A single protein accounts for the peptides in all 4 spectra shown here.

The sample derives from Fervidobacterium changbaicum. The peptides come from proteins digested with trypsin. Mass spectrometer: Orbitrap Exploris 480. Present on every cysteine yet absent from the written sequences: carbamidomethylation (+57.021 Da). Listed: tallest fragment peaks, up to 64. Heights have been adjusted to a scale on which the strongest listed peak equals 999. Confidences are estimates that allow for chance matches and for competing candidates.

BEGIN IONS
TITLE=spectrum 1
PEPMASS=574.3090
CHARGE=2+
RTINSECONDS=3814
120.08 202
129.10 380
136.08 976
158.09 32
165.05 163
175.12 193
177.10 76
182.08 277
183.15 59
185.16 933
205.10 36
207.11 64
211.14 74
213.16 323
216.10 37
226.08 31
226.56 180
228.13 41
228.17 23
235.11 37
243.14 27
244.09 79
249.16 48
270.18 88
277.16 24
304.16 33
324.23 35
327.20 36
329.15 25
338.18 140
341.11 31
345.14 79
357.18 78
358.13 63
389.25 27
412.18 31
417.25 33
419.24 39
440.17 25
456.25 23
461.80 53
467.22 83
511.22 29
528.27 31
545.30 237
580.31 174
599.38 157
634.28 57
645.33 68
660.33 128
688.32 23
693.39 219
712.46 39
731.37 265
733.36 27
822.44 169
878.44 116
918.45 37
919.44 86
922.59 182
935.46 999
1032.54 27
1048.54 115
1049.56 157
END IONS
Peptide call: VLGFADQIER
Assignment confidence: firm
Labelled peaks: [(120.08, "Imm-F"), (158.09, "y(1)-NH3"), (175.12, "y(1)"), (177.10, "int. GF-CO"), (185.16, "a(2)"), (205.10, "int. GF"), (213.16, "b(2)"), (216.10, "int. DQ-CO"), (243.14, "int. IE"), (244.09, "int. DQ"), (270.18, "b(3)"), (304.16, "y(2)"), (357.18, "y(6)-H2O++"), (389.25, "a(4)"), (417.25, "b(4)"), (545.30, "y(4)"), (660.33, "y(5)"), (731.37, "b(7)"), (878.44, "y(7)"), (935.46, "y(8)"), (1048.54, "y(9)")]

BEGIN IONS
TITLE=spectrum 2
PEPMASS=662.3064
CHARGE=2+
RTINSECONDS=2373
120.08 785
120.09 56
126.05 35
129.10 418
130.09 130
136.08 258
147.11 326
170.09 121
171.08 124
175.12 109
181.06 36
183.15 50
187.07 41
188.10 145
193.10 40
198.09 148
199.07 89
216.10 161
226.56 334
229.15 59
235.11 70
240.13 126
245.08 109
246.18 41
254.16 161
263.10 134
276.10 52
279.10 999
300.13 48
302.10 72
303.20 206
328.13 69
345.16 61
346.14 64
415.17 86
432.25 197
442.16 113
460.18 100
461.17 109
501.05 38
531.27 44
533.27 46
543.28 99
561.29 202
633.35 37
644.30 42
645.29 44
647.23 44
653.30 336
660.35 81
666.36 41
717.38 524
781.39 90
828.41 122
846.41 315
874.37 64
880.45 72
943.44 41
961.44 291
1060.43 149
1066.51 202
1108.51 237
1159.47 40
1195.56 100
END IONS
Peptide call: QSFDEGVEEGVK
Assignment confidence: firm
Labelled peaks: [(120.08, "Imm-F"), (129.10, "y(1)-H2O"), (130.09, "y(1)-NH3"), (147.11, "y(1)"), (187.07, "int. EG"), (188.10, "a(2)"), (198.09, "b(2)-H2O"), (199.07, "b(2)-NH3"), (216.10, "b(2)"), (229.15, "y(2)-NH3"), (235.11, "int. SF"), (245.08, "int. DE"), (246.18, "y(2)"), (263.10, "int. FD"), (302.10, "int. DEG"), (303.20, "y(3)"), (345.16, "b(3)-H2O"), (346.14, "b(3)-NH3"), (432.25, "y(4)"), (460.18, "b(4)-H2O"), (461.17, "b(4)-NH3"), (543.28, "y(5)-H2O"), (561.29, "y(5)"), (647.23, "b(6)-NH3"), (653.30, "parent-H2O++"), (660.35, "y(6)"), (717.38, "y(7)"), (828.41, "y(8)-H2O"), (846.41, "y(8)"), (874.37, "b(8)-H2O"), (943.44, "y(9)-H2O"), (961.44, "y(9)"), (1060.43, "b(10)-H2O"), (1108.51, "y(10)"), (1159.47, "b(11)-H2O"), (1195.56, "y(11)")]

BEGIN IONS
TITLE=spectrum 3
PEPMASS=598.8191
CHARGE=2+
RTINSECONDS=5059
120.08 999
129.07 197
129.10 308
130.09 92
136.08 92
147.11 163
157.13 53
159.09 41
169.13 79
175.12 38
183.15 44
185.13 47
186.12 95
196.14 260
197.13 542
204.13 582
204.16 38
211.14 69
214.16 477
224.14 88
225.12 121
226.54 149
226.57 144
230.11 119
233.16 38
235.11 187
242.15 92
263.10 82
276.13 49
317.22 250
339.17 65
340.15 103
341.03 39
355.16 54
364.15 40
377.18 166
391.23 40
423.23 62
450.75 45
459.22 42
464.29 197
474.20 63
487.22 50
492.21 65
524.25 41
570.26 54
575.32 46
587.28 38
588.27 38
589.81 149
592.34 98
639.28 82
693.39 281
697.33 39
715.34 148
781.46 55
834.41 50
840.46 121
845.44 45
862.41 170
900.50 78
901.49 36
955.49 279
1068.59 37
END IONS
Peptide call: QIDFTQFIGK
Assignment confidence: firm
Labelled peaks: [(120.08, "Imm-F"), (129.10, "y(1)-H2O"), (130.09, "y(1)-NH3"), (147.11, "y(1)"), (186.12, "y(2)-H2O"), (204.13, "y(2)"), (214.16, "a(2)"), (224.14, "b(2)-H2O"), (225.12, "b(2)-NH3"), (230.11, "int. TQ"), (235.11, "int. DF-CO"), (242.15, "b(2)"), (263.10, "int. DF"), (276.13, "int. QF"), (317.22, "y(3)"), (339.17, "b(3)-H2O"), (340.15, "b(3)-NH3"), (364.15, "int. DFT"), (377.18, "int. FTQ"), (464.29, "y(4)"), (487.22, "b(4)-NH3"), (492.21, "int. DFTQ"), (524.25, "int. FTQF"), (575.32, "y(5)-NH3"), (587.28, "b(5)-H2O"), (588.27, "b(5)-NH3"), (589.81, "parent-H2O++"), (592.34, "y(5)"), (693.39, "y(6)"), (715.34, "b(6)-H2O"), (840.46, "y(7)"), (862.41, "b(7)-H2O"), (955.49, "y(8)"), (1068.59, "y(9)")]

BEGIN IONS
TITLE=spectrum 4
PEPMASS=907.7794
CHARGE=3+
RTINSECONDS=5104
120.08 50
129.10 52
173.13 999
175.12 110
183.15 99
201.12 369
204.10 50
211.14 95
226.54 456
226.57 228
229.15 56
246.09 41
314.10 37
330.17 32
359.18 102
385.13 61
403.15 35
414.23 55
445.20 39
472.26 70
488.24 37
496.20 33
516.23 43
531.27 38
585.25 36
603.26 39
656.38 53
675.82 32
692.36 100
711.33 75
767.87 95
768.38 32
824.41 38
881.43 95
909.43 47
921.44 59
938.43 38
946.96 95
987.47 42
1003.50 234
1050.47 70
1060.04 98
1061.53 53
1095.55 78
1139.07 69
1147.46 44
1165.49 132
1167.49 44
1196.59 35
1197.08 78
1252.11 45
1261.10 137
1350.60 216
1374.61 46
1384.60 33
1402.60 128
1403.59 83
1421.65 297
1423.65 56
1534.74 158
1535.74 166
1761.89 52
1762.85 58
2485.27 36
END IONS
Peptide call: TVEDSAILMNIIAGKDENDSTTVER
Assignment confidence: firm
Labelled peaks: [(173.13, "a(2)"), (175.12, "y(1)"), (201.12, "b(2)"), (246.09, "int. MN"), (330.17, "b(3)"), (359.18, "int. LMN"), (403.15, "int. EDSA"), (445.20, "b(4)"), (472.26, "int. ILMN"), (585.25, "b(6)-H2O"), (603.26, "b(6)"), (675.82, "y(12)++"), (692.36, "y(6)"), (711.33, "y(13)++"), (767.87, "y(14)++"), (824.41, "y(15)++"), (881.43, "y(16)++"), (921.44, "y(8)"), (938.43, "y(17)-NH3++"), (946.96, "y(17)++"), (1003.50, "y(18)++"), (1050.47, "y(9)"), (1060.04, "y(19)++"), (1095.55, "y(20)++"), (1139.07, "y(21)++"), (1165.49, "y(10)"), (1196.59, "y(22)++"), (1197.08, "y(22)++ 13C"), (1252.11, "y(23)-H2O++"), (1261.10, "y(23)++"), (1350.60, "y(12)"), (1421.65, "y(13)"), (1534.74, "y(14)"), (1535.74, "y(14) 13C"), (1761.89, "y(16)")]

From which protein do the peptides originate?
Glutamyl-tRNA(Gln) amidotransferase subunit A (gatA, A0ABX5QSR1).

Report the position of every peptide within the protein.
TVEDSAILMNIIAGKDENDSTTVER (204-228), QIDFTQFIGK (229-238), QSFDEGVEEGVK (250-261), VLGFADQIER (447-456).

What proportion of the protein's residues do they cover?
covered=57; length=461 residues; coverage=12%